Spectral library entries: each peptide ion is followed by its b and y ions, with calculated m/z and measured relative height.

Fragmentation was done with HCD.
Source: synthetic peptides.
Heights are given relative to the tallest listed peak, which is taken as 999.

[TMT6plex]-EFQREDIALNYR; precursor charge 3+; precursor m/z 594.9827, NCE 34
175.1190,250 y1
359.2128,83 b1
395.7241,83 b4^2
452.2252,83 y3
506.2812,83 b2
517.7589,999 b6^2
565.3093,166 y4
574.3009,83 b7^2
609.8195,333 b8^2
634.3398,83 b3
636.3464,250 y5
666.3615,166 b9^2
712.8677,83 y11^2
723.3829,333 b10^2
749.4304,333 y6

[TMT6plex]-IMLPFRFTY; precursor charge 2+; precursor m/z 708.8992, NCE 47
182.0812,70 y1
283.1288,70 y2
343.2543,569 b1
474.2948,999 b2
494.3042,30 b6^2
586.2984,30 y4
587.3788,849 b3
684.4316,30 b4
733.3668,20 y5
830.4196,110 y6
831.5000,50 b5
943.5036,30 y7
1074.5441,60 y8

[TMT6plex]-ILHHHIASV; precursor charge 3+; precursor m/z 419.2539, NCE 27
118.0863,180 y1
205.1183,310 y2
276.1554,20 y3
297.2023,20 b3^2
343.2543,30 b1
365.7317,70 b4^2
434.2612,999 b5^2
456.3383,80 b2
490.8032,410 b6^2
526.3218,390 b7^2
569.8378,120 b8^2
593.3973,120 b3
663.3573,10 y6
730.4562,180 b4

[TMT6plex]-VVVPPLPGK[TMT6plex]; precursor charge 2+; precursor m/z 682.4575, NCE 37
329.2386,490 b1
376.2757,90 y1
419.2734,190 y6^2
428.3070,939 b2
433.2972,30 y2
527.3754,719 b3
530.3500,939 y3
624.4282,20 b4
643.4340,110 y4
740.4868,220 y5
834.5651,30 b6
837.5396,999 y6
936.6080,70 y7
1035.6764,30 y8

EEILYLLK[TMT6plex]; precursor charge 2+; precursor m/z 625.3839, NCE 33
259.0925,629 b2
372.1765,470 b3
376.2757,719 y1
485.2606,170 b4
489.3598,999 y2
602.4438,809 y3
648.3239,90 b5
765.5072,789 y4
878.5912,290 y5

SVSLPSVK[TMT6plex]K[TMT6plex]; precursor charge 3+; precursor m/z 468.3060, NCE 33
187.1077,90 b2
274.1397,80 b3
367.2704,20 y2^2
376.2757,60 y1
416.8047,20 y3^2
460.3207,60 y4^2
508.8470,999 y5^2
565.3891,40 y6^2
608.9051,340 y7^2

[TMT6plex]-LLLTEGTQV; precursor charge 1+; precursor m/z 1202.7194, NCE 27
343.2543,310 b1
456.3383,519 b2
569.4224,979 b3
634.3043,100 y6
670.4701,500 b4
799.5127,999 b5
856.5341,390 b6
860.4724,210 y8
957.5818,709 b7
1085.6404,719 b8

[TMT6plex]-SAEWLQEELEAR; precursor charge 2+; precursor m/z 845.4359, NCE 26
175.1190,330 y1
246.1561,999 y2
317.2022,250 b1
375.1987,60 y3
388.2393,200 b2
488.2827,370 y4
517.2819,639 b3
617.3253,270 y5
703.3613,340 b4
746.3679,100 y6
816.4453,380 b5
874.4265,170 y7
944.5039,300 b6
987.5106,220 y8
1073.5465,300 b7
1173.5898,380 y9
1202.5891,380 b8
1302.6324,170 y10
1315.6731,140 b9
1373.6696,170 y11
1444.7157,549 b10
1515.7528,160 b11

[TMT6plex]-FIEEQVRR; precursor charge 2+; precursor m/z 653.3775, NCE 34
175.1190,999 y1
377.2386,160 b1
490.3227,100 b2
558.3470,70 y4
566.3217,210 b7^2
619.3653,170 b3
687.3896,50 y5
748.4079,110 b4
816.4323,60 y6
876.4664,150 b5
929.5163,60 y7
975.5349,140 b6
1131.6360,500 b7